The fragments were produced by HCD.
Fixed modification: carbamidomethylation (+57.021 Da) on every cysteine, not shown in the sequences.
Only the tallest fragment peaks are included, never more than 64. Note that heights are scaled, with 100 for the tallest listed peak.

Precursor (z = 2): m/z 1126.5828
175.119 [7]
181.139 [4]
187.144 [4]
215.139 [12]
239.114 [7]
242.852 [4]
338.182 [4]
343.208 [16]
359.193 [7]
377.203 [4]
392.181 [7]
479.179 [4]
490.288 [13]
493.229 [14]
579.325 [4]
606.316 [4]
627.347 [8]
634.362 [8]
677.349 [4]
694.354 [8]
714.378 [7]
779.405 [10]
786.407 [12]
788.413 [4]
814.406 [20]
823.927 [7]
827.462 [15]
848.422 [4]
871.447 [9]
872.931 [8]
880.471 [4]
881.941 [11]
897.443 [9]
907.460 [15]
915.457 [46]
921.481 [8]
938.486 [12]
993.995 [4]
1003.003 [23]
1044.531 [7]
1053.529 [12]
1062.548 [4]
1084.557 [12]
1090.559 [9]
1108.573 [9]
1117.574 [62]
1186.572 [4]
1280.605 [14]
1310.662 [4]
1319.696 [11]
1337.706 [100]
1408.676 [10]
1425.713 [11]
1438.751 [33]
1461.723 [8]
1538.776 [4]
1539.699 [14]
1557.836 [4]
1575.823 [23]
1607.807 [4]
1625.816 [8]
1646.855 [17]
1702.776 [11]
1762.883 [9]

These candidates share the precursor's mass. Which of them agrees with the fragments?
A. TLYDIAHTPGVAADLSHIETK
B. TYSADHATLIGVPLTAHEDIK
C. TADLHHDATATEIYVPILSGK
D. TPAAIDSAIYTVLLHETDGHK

Which one? A, TLYDIAHTPGVAADLSHIETK.

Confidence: 99%
Fragment matches: 377.203 is y3 | 490.288 is y4 | 627.347 is y5 | 714.378 is y6 | 827.462 is y7 | 1084.557 is y10 | 1337.706 is y13 | 1438.751 is y14 | 1575.823 is y15 | 788.413 is y15²⁺ | 1646.855 is y16 | 823.927 is y16²⁺ | 880.471 is y17²⁺ | 215.139 is b2 | 493.229 is b4 | 606.316 is b5 | 677.349 is b6 | 814.406 is b7 | 915.457 is b8 | 1310.662 is b13 | 1425.713 is b14 | 1538.776 is b15 | 1625.816 is b16 | 1762.883 is b17 | 881.941 is b17²⁺ | 938.486 is b18²⁺ | 1003.003 is b19²⁺ | 1053.529 is b20²⁺ | 359.193 is y3-H2O | 1319.696 is y13-H2O | 779.405 is y15-H2O²⁺ | 897.443 is b8-H2O | 1607.807 is b16-H2O | 872.931 is b17-H2O²⁺ | 993.995 is b19-H2O²⁺ | 1044.531 is b20-H2O²⁺ | 187.144 is a2 | 1117.574 is precursor-H2O²⁺ | 239.114 is int HT | 338.182 is int LSH | 392.181 is int LYD